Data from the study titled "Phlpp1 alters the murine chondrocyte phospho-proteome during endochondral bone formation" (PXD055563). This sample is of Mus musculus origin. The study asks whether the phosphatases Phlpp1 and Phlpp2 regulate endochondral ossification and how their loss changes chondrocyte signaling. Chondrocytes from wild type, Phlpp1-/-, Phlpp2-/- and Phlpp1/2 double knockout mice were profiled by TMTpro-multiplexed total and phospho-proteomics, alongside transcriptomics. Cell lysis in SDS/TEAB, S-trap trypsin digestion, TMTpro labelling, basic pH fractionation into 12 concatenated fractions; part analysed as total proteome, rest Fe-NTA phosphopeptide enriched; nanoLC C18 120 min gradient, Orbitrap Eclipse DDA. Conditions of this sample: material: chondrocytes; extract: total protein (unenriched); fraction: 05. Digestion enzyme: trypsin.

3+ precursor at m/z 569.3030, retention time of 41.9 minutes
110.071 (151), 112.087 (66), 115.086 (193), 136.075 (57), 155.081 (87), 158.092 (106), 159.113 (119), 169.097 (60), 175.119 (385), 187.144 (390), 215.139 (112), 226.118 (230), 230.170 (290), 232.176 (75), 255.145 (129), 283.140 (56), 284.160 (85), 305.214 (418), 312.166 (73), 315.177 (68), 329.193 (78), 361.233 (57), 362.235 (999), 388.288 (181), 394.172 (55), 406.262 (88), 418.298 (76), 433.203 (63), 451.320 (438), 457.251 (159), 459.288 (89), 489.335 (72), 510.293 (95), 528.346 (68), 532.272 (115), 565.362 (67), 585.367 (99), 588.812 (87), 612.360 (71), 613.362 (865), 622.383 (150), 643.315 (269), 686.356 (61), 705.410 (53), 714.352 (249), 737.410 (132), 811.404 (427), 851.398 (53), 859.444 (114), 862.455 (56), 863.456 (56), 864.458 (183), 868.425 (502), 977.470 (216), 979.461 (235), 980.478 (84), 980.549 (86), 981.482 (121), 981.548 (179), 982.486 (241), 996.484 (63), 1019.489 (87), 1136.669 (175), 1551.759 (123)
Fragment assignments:
| m/z | ion |
|---|---|
| 175.119 | y(1) |
| 329.193 | y(3) |
| 457.251 | y(4) |
| 643.315 | y(6) |
| 714.352 | y(7) |
| 811.404 | y(8) |
| 868.425 | y(9) |
| 996.484 | y(10) |
| 362.235 | b(1) |
| 459.288 | b(2) |
| 613.362 | b(4) |
| 158.092 | y(1)-NH3 |
| 255.145 | y(2)-NH3 |
| 312.166 | y(3)-NH3 |
| 851.398 | y(9)-NH3 |
| 979.461 | y(10)-NH3 |
| 528.346 | a(3) |
| 585.367 | a(4) |
| 155.081 | int. PG |
| 169.097 | int. PA |
| 226.118 | int. PQ |
| 283.140 | int. GPQ |
| 112.087 | R-NH3 immonium |
| 305.214 | tag ion |
Possible peptides:
  (+304.21)-GPPGPQGPAGEQGPR	99%
Calculated mass: 1704.8868 Da | Matched intensity: 53% | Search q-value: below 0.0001 | Source protein: Collagen alpha-1(II) chain (Col2a1, P28481) | Position in protein: 119-133 | Taxon: Mus musculus | Residues the ladder does not order: P3-G4, G10-E11, G13-P14